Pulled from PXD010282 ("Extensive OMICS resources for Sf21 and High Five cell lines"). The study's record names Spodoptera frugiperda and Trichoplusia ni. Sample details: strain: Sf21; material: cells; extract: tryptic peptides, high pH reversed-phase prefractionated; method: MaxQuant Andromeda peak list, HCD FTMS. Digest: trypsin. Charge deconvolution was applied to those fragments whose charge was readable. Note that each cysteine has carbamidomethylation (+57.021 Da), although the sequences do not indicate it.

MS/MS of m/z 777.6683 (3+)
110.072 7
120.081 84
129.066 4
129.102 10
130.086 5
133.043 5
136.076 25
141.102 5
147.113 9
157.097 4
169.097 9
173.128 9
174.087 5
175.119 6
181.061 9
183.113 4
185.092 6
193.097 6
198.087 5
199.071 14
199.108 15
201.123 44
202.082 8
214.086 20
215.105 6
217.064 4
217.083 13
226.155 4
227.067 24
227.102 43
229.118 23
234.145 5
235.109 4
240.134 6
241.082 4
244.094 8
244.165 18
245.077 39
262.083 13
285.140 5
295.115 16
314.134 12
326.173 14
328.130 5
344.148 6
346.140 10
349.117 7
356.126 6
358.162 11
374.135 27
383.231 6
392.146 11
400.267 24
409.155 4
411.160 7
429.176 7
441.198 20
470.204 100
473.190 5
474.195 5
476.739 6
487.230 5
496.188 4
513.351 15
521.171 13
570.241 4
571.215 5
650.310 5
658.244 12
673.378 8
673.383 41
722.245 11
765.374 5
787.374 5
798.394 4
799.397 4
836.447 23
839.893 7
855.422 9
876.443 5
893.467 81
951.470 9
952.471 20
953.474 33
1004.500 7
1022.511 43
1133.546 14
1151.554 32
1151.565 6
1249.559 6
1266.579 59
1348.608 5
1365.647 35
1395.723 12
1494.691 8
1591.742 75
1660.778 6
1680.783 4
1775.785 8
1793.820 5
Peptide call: EDFM[+15.9949]NSPEVDEEGYCIRPK (99%)
Modified residues: oxidation on M4 | Calculated monoisotopic mass: 2329.9831 Da | Precursor mass error: -0.0 ppm | Explained intensity: 69% | Backbone bonds with an ion: 16 of 18 | Neutral mass: 2329.983 Da | Order not fixed by the main ion series: E1-D2, M4-N5
Labelled peaks: [(120.081, "immonium F"), (893.467, "y7"), (1591.742, "y13"), (1266.579, "y10"), (201.123, "int(EV-28)"), (1022.511, "y8"), (227.102, "int(PE)"), (673.383, "y5"), (245.077, "b2"), (1365.647, "y11"), (1151.554, "y9"), (374.135, "b3-18"), (136.076, "immonium Y"), (227.067, "b2-18"), (400.267, "y3"), (229.118, "int(EV)"), (836.447, "y6"), (441.198, "int(PEVD)"), (244.165, "y2"), (199.108, "int(PE-28)"), (513.351, "y4"), (1133.546, "y9-18"), (326.173, "int(PEV)"), (521.171, "b4-18"), (217.083, "a2"), (262.083, "int(M[+15.9949]N)"), (314.134, "int(SPE)"), (722.245, "b6-18"), (392.146, "b3"), (129.102, "y1-18"), (147.113, "y1"), (1775.785, "y15-17"), (202.082, "int(NS)"), (1494.691, "y12"), (1004.500, "y8-18"), (349.117, "int(M[+15.9949]NS)"), (839.893, "y14^2"), (1249.559, "y10-17"), (1660.778, "y14-18"), (344.148, "int(EVD)"), (215.105, "int(VD)"), (185.092, "int(SP)"), (130.086, "y1-17"), (133.043, "immonium C(cam)"), (876.443, "y7-17"), (473.190, "int(EVDE)"), (787.374, "y13-18^2"), (174.087, "int(NS-28)"), (570.241, "int(PEVDE)"), (157.097, "int(SP-28)"), (226.155, "y2-18"), (496.188, "int(FM[+15.9949]NS)"), (409.155, "int(FM[+15.9949]N)")]